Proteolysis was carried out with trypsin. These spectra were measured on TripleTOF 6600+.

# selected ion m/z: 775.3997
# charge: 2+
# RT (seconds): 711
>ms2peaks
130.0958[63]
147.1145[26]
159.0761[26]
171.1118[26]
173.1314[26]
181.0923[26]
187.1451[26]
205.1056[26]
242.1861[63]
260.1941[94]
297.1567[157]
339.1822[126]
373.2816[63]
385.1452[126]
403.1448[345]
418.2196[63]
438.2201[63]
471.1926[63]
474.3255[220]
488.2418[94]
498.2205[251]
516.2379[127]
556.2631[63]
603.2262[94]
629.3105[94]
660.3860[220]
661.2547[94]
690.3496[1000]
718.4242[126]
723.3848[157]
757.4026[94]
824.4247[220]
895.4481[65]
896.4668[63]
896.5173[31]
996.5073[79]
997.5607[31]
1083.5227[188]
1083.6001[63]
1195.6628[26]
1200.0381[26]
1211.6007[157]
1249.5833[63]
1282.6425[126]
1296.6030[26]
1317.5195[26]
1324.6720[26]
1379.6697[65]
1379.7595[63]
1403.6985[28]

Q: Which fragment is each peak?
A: 723.3848 [y7] | 824.4247 [y8 +T] | 895.4481 [y9 +A] | 996.5073 [y10 +T] | 1083.5227 [y11 +S] | 1211.6007 [y12 +Q] | 1282.6425 [y13 +A] | 1379.6697 [y14 +P] | 690.3496 [y14^2+] | 171.1118 [b2 +AV] | 297.1567 [PAQ internal]

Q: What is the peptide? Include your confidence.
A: AVPAQSTATGAYSVAR
Certainty: very high, 99%
Not ruled out: nothing close

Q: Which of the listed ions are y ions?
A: y7, y8, y9, y10, y11, y12, y13 and y14.

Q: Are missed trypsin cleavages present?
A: Missed sites: 0.

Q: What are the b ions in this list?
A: b2.

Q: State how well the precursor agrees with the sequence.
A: The calculated m/z comes out at 775.4021, for an error of -3.1 ppm.